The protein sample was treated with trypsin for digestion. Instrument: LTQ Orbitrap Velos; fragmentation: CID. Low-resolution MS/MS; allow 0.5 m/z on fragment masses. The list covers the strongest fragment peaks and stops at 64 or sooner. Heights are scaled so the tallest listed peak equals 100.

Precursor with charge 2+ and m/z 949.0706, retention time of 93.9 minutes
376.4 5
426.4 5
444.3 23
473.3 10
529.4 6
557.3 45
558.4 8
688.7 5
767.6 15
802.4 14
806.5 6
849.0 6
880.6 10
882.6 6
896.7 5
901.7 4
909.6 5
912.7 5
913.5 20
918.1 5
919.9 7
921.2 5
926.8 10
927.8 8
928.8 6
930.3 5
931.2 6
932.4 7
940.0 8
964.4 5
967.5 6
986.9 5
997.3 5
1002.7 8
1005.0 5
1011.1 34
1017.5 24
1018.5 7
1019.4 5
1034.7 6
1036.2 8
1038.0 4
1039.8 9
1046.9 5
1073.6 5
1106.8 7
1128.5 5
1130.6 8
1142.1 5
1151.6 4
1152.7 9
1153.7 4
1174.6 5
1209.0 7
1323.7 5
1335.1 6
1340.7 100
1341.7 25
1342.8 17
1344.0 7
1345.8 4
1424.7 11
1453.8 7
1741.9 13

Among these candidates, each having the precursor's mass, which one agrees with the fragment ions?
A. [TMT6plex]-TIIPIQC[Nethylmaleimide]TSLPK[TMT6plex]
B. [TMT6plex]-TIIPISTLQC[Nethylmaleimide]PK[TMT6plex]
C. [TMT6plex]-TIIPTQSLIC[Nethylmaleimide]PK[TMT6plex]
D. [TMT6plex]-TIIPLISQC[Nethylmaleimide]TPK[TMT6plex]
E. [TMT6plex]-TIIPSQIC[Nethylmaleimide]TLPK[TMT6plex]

D
Matched b and y ions per candidate: 10 for A, 9 for B, 8 for C, 15 for D and 7 for E.

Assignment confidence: 99%
Annotated peaks:
  1340.7 y9
  557.3 b3
  1341.7 y9 isotope
  1017.5 y6
  444.3 b2
  913.5 y5-NH3
  767.6 b5
  802.4 y4
  1424.7 b10
  473.3 y2
  880.6 b6
  558.4 b3 isotope
  940.0 prec-H2O^2+
  1130.6 y7
  1018.5 y6 isotope
  1453.8 y10
  529.4 a3
  967.5 b7
  376.4 y1